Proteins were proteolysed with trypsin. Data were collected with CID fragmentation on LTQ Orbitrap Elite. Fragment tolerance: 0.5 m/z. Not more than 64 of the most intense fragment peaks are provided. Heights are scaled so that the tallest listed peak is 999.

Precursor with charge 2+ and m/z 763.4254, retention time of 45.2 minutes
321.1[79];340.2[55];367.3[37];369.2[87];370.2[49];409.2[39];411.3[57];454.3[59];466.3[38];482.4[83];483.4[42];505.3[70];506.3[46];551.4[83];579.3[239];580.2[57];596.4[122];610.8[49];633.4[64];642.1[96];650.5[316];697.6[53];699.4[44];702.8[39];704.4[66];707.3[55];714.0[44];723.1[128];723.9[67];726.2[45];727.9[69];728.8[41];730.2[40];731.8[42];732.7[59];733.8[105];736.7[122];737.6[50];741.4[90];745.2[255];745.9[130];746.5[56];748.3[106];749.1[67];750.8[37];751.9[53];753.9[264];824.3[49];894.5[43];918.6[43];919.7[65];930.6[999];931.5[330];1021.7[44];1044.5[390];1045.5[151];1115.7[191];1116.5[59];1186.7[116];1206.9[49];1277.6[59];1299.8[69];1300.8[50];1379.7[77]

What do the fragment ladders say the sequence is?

The precursor, m/z 763.4254 with charge state 2+, has neutral mass 1524.836 Da.

The y ions, taken from the C-terminus, build up from water plus a proton (19.018):
y(n) 321.1: +302.1 = a gap, left open
y(n) 505.3: +184.2 = a gap that could be A + L/I, or P + S
y(n) 633.4: +128.1 = K/Q
y(n) 704.4: +71.0 = A
y(n) 930.6: +226.2 = a gap that could be E + P, or L/I + L/I
y(n) 1044.5: +113.9 = N
y(n) 1115.7: +71.2 = A
y(n) 1186.7: +71.0 = A
y(n) 1299.8: +113.1 = L/I
Between the last y ion and the whole peptide (MH+): 226.0 = a gap that could be E + P, or L/I + L/I

b ladder from the N-terminus, baseline proton = 1.007:
b(n) 340.2: +339.2 = a gap, left open
b(n) 411.3: +71.1 = A
b(n) 482.4: +71.1 = A
b(n) 596.4: +114.0 = N
b(n) 1021.7: +425.3 = a gap, left open
b(n) 1379.7: +358.0 = a gap, left open
Going from the last b ion to the whole peptide (MH+ minus water): 128.1 = K/Q

b 1379.7 plus y 321.1 differs from the neutral mass plus two protons by 173.9 = a gap consistent with S + S

Reading, N- to C-terminus: [gap 226.0]LAAN[gap 226.2]A(K/Q)[gap 184.2][gap 173.9](K/Q) (unresolved stretches are given as masses). L is written for L/I.

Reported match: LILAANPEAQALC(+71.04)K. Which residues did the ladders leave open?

LI accounts for the 226.0 gap (calc. 226.168).
PE accounts for the 226.2 gap (calc. 226.095).
AL accounts for the 184.2 gap (calc. 184.121).
C(+71.04) accounts for the 173.9 gap (calc. 174.046).
Total: 1524.833 Da calculated, 1524.836 Da from the precursor.

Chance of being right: 90%
Marked peaks: 930.6 y8+, 1044.5 y9+, 931.5 y8+ isotope, 650.5 y12++, 579.3 b6-NH3+, 1115.7 y10+, 1045.5 y9+ isotope, 596.4 b6+, 1186.7 y11+, 482.4 b5+, 321.1 y2+, 1379.7 b13+, 505.3 y4+, 1299.8 y12+, 704.4 y6+, 633.4 y5+, 454.3 a5+, 1116.5 y10+ isotope, 580.2 b6-NH3+ isotope, 411.3 b4+, 340.2 b3+, 1300.8 y12+ isotope, 1021.7 b10+